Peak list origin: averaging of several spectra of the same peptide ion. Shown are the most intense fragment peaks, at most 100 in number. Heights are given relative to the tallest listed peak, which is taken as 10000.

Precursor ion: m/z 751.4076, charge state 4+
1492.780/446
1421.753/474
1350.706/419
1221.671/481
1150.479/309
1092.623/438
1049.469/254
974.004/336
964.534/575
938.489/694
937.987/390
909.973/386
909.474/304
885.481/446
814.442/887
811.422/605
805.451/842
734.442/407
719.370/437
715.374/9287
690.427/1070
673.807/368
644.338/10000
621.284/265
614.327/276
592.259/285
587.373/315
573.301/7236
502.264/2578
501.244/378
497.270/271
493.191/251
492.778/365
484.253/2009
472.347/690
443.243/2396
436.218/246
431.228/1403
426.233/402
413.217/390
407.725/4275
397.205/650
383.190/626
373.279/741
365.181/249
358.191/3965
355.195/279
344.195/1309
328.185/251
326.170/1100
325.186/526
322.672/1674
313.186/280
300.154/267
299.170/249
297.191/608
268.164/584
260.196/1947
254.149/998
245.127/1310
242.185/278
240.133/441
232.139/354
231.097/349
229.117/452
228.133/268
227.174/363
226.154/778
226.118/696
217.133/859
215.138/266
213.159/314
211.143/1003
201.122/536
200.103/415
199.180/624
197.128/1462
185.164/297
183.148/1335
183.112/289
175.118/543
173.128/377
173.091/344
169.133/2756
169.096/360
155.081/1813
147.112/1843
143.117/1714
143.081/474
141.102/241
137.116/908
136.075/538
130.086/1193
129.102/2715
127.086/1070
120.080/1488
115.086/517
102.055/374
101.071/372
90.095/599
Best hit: FGVSAAA[+42.0470]AVAVAAGPVEAAEEKTEFDVILK
Assignment confidence: 90%
Intensity explained: 17% | Bond coverage: 15 of 29 | Residues whose order the peaks leave open: F1-A13, P15-V16, T23-E24
Fragment matches: 147.112 y1 +K, 260.196 y2 +L, 373.279 y3 +I, 472.347 y4 +V, 587.373 y5 +D, 734.442 y6 +F, 964.534 y8 +TE, 1092.623 y9 +K, 1221.671 y10 +E, 1350.706 y11 +E, 1421.753 y12 +A, 1492.780 y13 +A, 811.422 y14^2+ +E, 909.474 y16^2+ +PV, 937.987 y17^2+ +G, 129.102 y1-H2O, 130.086 y1-NH3, 242.185 y2-H2O, 102.055 immonium E, 120.080 immonium F, 909.973 y16^2+ 13C, 938.489 y17^2+ 13C

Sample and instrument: The sample was sourced from Escherichia coli. Acquired with HCD fragmentation.